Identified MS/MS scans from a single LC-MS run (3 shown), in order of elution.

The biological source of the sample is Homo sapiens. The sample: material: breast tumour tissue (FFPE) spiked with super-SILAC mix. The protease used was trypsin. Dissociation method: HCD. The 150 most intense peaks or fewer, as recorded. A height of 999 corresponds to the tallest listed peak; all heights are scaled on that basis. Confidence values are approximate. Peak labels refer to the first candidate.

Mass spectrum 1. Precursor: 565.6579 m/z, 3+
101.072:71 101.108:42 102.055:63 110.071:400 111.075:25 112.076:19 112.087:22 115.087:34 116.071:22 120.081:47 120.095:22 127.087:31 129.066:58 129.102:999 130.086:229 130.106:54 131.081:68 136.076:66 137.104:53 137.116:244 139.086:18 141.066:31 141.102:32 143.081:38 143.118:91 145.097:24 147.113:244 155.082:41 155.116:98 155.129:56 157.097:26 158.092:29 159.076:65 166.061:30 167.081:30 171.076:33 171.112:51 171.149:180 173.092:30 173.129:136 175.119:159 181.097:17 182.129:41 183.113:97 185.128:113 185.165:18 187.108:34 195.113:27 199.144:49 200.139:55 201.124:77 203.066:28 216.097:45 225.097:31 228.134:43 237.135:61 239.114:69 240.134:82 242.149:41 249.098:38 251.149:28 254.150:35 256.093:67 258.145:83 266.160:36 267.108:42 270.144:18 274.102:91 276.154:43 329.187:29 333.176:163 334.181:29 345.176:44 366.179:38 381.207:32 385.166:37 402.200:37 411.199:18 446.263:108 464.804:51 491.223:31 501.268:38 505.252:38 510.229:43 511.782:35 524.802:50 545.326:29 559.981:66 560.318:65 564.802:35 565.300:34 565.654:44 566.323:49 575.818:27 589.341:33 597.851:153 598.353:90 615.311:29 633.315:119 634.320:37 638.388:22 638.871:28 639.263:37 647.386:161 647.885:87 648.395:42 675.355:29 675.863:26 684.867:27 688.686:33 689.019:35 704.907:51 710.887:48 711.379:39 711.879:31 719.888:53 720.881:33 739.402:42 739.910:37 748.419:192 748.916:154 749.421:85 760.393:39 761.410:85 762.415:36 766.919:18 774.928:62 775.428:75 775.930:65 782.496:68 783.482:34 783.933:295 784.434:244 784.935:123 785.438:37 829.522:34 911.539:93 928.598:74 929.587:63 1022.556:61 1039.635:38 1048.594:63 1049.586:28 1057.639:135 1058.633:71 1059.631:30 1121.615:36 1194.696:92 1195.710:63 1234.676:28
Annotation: y1 +K = 147.113 | y2 +E = 276.154 | y3 +G = 333.176 | y4 +L = 446.263 | y5 +V = 545.326 | y7 +RK = 829.522 | y8 +V = 928.598 | y8^2 = 464.804 | y9 +E = 1057.639 | y10 +H = 1194.696 | y10^2 = 597.851 | y11^2 +V = 647.386 | y12^2 +D = 704.907 | y13^2 +S = 748.419 | y14^2 +A = 783.933 | b2 +KA = 200.139 | b4 +SD = 402.200 | b5 +V = 501.268 | b9 = 1022.556 | b9^2 = 511.782 | b10^2 +K = 575.818 | b14^2 = 774.928 | y1-H2O = 129.102 | y1-NH3 = 130.086 | y2-H2O = 258.145 | y9-H2O = 1039.635 | y10-NH3^2 = 589.341 | y11-H2O^2 = 638.388 | y11-NH3^2 = 638.871 | y13-H2O^2 = 739.402 | y14-NH3^2 = 775.428 | b2-H2O = 182.129 | b2-NH3 = 183.113 | b3-NH3 = 270.144 | b4-NH3 = 385.166 | a1 = 101.108 | parent-NH3^3 = 559.981 | parent^3 = 565.654 | int(ASD-H2O) = 256.093 | int(ASD) = 274.102 | int(VHE) = 366.179 | imm. E = 102.055 | imm. H = 110.071 | imm. R-NH3 = 112.087 | imm. H 13C = 111.075 | y1-H2O 13C = 130.106 | y3 13C = 334.181 | parent-NH3^3 13C = 560.318 | y10^2 13C = 598.353 | y11^2 13C = 647.885 | y13-H2O^2 13C = 739.910 | y13^2 13C = 748.916 | y13^2 13C2 = 749.421 | y14-NH3^2 13C = 775.930 | y14^2 13C = 784.434 | y14^2 13C2 = 784.935 | y14^2 13C3 = 785.438 | y10 13C = 1195.710
First choice: KASDVHEVRKVLGEK
Reliability: 99%
Lower-ranked matches: none close
Chemical formula: C73H127N23O23 | Precursor error: +2.6 ppm | Protein: Pyruvate kinase PKM (PKM, P14618) | Order taken from the database: none

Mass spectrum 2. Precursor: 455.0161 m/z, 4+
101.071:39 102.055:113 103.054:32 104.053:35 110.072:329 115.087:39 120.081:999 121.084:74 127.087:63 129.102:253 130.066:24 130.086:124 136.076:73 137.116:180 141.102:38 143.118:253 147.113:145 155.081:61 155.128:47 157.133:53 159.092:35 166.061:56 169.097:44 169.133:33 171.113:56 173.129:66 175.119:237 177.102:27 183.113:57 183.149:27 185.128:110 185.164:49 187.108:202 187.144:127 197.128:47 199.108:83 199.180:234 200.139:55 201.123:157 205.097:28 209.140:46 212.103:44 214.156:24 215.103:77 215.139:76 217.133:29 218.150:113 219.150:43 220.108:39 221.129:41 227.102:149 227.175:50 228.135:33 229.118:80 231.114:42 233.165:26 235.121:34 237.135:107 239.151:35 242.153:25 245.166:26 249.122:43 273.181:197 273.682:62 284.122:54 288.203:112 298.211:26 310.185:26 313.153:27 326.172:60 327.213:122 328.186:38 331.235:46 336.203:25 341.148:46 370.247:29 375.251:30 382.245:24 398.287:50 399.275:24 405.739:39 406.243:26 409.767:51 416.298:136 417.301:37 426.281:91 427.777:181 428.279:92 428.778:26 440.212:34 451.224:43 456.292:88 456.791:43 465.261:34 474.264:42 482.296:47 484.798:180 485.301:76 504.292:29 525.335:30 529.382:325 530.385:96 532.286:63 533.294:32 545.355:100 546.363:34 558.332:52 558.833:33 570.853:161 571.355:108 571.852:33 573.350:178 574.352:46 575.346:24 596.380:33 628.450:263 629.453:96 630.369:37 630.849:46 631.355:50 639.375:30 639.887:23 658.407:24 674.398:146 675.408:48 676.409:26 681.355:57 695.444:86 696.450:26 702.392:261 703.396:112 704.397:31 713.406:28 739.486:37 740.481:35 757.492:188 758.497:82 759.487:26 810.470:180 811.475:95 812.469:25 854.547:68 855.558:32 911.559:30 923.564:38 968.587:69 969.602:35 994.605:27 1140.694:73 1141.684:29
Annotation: y1 +R = 175.119 | y2 +L = 288.203 | y3 +K = 416.298 | y4 +L = 529.382 | y5 +V = 628.450 | y6 +E = 757.492 | y7 +P = 854.547 | y7^2 = 427.777 | y8 +G = 911.559 | y9 +G = 968.587 | y9^2 = 484.798 | y10^2 +F = 558.332 | b2 +AV = 171.113 | b3 +R = 327.213 | b4 +V = 426.281 | b5 +F = 573.350 | b6 +E = 702.392 | y3-H2O = 398.287 | y3-NH3 = 399.275 | y3-NH3^2 = 200.139 | y6-H2O = 739.486 | y6-H2O^2 = 370.247 | b3-NH3 = 310.185 | a2 = 143.118 | a5 = 545.355 | a6 = 674.398 | int(GGP) = 212.103 | int(GPE) = 284.122 | int(PEV) = 326.172 | int(GGPE) = 341.148 | int(RVFE) = 532.286 | imm. E = 102.055 | imm. F = 120.081 | imm. F 13C = 121.084 | y3 13C = 417.301 | y7^2 13C = 428.279 | y7^2 13C2 = 428.778 | y9^2 13C = 485.301 | y4 13C = 530.385 | int(RVFE) 13C = 533.294 | a5 13C = 546.363 | y10^2 13C = 558.833 | b5 13C = 574.352 | y5 13C = 629.453 | a6 13C = 675.408 | a6 13C2 = 676.409 | b6 13C = 703.396 | b6 13C2 = 704.397 | y6 13C = 758.497
First choice: AVRVFEFGGPEVLKLR
Reliability: 99%
Lower-ranked matches: none close
Chemical formula: C85H137N23O21 | Precursor error: -0.4 ppm | Protein: Quinone oxidoreductase (CRYZ, Q08257) | Order taken from the database: A1-V2

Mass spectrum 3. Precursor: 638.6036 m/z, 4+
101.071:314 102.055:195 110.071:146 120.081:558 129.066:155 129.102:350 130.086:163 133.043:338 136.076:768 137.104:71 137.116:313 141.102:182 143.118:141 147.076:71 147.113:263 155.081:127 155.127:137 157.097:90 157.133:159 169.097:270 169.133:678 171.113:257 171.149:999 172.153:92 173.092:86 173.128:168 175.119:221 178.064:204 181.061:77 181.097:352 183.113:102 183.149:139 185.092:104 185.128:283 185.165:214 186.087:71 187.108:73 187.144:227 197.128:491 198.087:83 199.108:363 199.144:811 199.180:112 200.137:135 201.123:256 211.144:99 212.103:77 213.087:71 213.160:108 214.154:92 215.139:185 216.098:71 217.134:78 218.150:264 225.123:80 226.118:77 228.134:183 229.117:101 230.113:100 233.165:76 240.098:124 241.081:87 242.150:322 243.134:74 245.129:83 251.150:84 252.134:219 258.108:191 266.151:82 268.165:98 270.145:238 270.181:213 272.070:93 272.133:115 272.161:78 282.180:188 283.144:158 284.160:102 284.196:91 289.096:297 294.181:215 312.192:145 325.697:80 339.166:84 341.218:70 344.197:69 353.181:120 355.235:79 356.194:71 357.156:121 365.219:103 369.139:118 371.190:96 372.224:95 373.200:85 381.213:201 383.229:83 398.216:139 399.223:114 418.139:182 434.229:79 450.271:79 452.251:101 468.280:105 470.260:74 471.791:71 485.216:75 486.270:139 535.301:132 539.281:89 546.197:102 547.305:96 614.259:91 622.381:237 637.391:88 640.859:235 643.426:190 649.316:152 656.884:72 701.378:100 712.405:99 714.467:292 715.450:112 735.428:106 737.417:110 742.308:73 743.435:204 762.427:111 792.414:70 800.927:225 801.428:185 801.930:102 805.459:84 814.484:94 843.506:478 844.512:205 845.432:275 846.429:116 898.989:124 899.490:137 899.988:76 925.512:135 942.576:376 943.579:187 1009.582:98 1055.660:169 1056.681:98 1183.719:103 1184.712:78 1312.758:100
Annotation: y1 +K = 147.113 | y2 +A = 218.150 | y6 = 643.426 | y7 +A = 714.467 | y8 +E = 843.506 | y9 +V = 942.576 | y9^2 = 471.791 | y10 +L = 1055.660 | y11 +Q = 1183.719 | y12 +E = 1312.758 | y12^2 = 656.884 | y14^2 +C[Carbamidomethyl]Q = 800.927 | y16^2 +PV = 898.989 | b2 +VV = 199.144 | b3 +A = 270.181 | b5 +PT = 468.280 | y1-H2O = 129.102 | y1-NH3 = 130.086 | y2-H2O = 200.137 | y2-NH3 = 201.123 | y13-NH3^2 = 712.405 | y14-NH3^2 = 792.414 | b5-H2O = 450.271 | b8-H2O = 737.417 | a2 = 171.149 | int(EAG-H2O) = 240.098 | int(APT-H2O) = 252.134 | int(EAG) = 258.108 | int(SPV-H2O) = 266.151 | int(VAP) = 268.165 | int(APT) = 270.145 | int(SPV) = 284.160 | int(LVA) = 284.196 | int(PTI-H2O) = 294.181 | int(PTI) = 312.192 | int(QLV) = 341.218 | int(EQL-H2O) = 353.181 | int(PVC[Carbamidomethyl]) = 357.156 | int(EQL) = 371.190 | int(APTI) = 383.229 | int(PTIS) = 399.223 | int(C[Carbamidomethyl]QE) = 418.139 | int(EQLV) = 470.260 | int(PVC[Carbamidomethyl]Q) = 485.216 | int(C[Carbamidomethyl]QEQ) = 546.197 | int(PVC[Carbamidomethyl]QE) = 614.259 | imm. Q = 101.071 | imm. E = 102.055 | imm. C(cam) = 133.043 | a2 13C = 172.153 | y14^2 13C = 801.428 | y14^2 13C2 = 801.930 | y8 13C = 844.512 | y16^2 13C = 899.490 | y16^2 13C2 = 899.988 | y9 13C = 943.579 | y11 13C = 1184.712
First choice: VVAPTISSPVC[Carbamidomethyl]QEQLVEAGRLVAK
Reliability: 99%
Lower-ranked matches: none close
Chemical formula: C111H191N31O35S | Precursor error: +0.5 ppm | Protein: Talin-1 (TLN1, Q9Y490) | Order taken from the database: P4-T5, I6-S8, P9-V10, C11-Q12, G19-V22